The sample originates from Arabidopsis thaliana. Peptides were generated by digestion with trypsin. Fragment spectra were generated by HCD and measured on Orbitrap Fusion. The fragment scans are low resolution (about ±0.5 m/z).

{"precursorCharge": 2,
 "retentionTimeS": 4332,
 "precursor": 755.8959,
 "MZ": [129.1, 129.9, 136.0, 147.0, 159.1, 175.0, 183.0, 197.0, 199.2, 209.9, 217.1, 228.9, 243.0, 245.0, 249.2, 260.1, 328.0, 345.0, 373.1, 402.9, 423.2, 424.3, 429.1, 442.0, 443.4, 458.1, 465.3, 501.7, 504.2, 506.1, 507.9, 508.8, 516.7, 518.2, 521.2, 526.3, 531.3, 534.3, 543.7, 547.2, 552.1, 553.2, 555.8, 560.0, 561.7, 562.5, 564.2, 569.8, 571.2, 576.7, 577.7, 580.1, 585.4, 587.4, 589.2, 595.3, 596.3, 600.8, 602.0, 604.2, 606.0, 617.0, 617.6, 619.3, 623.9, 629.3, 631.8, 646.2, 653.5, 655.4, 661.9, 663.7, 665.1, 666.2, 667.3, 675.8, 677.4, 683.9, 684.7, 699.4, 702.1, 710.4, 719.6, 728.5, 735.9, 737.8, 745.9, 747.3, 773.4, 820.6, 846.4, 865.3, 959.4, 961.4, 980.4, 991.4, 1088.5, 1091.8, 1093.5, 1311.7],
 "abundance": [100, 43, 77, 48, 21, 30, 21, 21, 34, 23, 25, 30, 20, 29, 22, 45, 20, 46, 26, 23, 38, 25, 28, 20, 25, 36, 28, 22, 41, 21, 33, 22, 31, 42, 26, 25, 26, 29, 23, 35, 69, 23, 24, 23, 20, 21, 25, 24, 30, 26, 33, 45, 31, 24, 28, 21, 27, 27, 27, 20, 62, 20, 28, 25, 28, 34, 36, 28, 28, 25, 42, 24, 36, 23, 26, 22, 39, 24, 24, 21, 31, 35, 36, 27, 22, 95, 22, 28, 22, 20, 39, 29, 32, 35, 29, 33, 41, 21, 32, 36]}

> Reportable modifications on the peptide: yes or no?
No, nothing to report.

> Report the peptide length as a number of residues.
It has 13 residues.

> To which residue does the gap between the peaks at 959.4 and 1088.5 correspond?
The two peaks differ by 129.1; this matches glutamate (E), residue mass 129.0.

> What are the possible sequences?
{"KASMLDEAIEYLK": "secure, 99%"}

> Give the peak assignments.
129.1 (y1-H2O), 136.0 (immonium Y), 147.0 (y1), 183.0 (b2-NH3), 243.0 (y2-NH3), 260.1 (y2), 423.2 (y3), 531.3 (b5), 534.3 (y4-H2O), 547.2 (y9++), 552.1 (y4), 553.2 (y4 iso1), 646.2 (b6), 665.1 (y5), 846.4 (b8), 865.3 (y7), 959.4 (b9), 980.4 (y8), 1088.5 (b10), 1093.5 (y9), 1311.7 (y11)